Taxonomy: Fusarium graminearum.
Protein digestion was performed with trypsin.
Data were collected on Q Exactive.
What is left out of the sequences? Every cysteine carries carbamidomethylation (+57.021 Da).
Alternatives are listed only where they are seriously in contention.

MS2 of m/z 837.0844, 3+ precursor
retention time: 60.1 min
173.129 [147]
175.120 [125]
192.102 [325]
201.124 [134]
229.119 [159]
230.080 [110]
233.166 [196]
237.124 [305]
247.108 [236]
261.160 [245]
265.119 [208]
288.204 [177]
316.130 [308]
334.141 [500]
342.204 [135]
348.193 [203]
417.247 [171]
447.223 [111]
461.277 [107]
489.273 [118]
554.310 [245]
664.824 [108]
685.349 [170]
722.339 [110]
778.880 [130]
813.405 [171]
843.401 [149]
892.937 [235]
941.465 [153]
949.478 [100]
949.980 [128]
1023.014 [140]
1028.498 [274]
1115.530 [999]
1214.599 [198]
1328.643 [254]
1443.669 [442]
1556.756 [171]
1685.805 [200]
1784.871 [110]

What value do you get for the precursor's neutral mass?
From (m/z − 1.00728) × 3 we get 2508.231 Da.

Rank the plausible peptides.
YTSIFIVEIDNVSSQQMHEIR (0.99)

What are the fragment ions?
1115.530 is y9; 334.141 is b3-H2O; 1443.669 is y12; 237.124 is a2; 1028.498 is y8; 1328.643 is y11; 554.310 is y4; 261.160 is int IF; 247.108 is b2-H2O; 892.937 is y15++; 265.119 is b2; 348.193 is int SIF; 1685.805 is y14; 1214.599 is y10; 233.166 is int IF-CO; 288.204 is y2; 813.405 is y6; 417.247 is y3; 1556.756 is y13; 685.349 is y5; 229.119 is int VE; 941.465 is y7; 843.401 is y14++; 173.129 is int SI-CO; 1023.014 is y17++; 342.204 is int IVE; 201.124 is int SI; 778.880 is y13++; 949.980 is y16++ isotope; 175.120 is y1; 489.273 is int FIVE; 447.223 is b4-H2O; 1784.871 is y15; 230.080 is int DN; 722.339 is y12++; 664.824 is y11++; 461.277 is int SIFI; 949.478 is y16++